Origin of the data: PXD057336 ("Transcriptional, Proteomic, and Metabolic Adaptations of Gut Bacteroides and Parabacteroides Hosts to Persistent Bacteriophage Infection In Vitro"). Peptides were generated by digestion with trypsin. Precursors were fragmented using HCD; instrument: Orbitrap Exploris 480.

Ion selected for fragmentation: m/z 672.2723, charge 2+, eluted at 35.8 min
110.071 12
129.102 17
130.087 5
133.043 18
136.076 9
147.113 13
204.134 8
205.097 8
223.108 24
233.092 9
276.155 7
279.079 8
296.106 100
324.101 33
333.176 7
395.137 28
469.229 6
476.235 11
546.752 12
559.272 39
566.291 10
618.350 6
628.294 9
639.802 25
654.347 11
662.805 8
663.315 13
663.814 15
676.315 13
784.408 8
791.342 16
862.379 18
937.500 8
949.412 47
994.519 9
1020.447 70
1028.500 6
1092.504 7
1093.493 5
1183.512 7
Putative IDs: {"C[Carbamidomethyl]YASADAEAEEK": "99%"}
Molecular formula: C54H82N14O24S; Mass error: -3.5 ppm; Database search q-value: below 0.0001
Interpreted peaks:
y1+: 147.113
y2+: 276.155
y4+: 476.235
y6+: 676.315
y7+: 791.342
y8+: 862.379
y9+: 949.412
y10+: 1020.447
y11+: 1183.512
b2+: 324.101
b3+: 395.137
y1-H2O+: 129.102
y1-NH3+: 130.087
a1+: 133.043
a2+: 296.106
immonium Y: 136.076